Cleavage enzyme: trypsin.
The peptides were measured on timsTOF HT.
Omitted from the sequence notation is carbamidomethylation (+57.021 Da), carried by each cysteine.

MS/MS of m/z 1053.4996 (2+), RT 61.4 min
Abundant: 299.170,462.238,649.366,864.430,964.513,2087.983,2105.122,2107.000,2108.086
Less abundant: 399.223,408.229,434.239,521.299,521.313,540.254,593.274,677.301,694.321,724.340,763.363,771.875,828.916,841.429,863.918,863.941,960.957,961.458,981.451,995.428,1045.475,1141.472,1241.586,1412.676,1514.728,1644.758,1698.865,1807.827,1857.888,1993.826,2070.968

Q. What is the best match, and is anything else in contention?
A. {"NALYMTGDEFSDLGALFNK": "99%"}

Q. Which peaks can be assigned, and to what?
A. b4 462.238, y6 649.366, y9 964.513, b3 299.170, y13 1412.676, y16 1807.827, y15 1644.758, b6 694.321, y3 408.229, y17 2+ 13C 961.458, b6-NH3 677.301, y4 521.313, b5 593.274, a4 434.239, y17 2+ 960.957, b9 995.428

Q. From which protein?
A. Peptidase M28 (D1632_03190, A0A3M7LE16), residues 199 to 217.

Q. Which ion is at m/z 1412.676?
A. m/z 1412.676 is identified as y13, representing the last 13 residues (GDEFSDLGALFNK), charge 1+.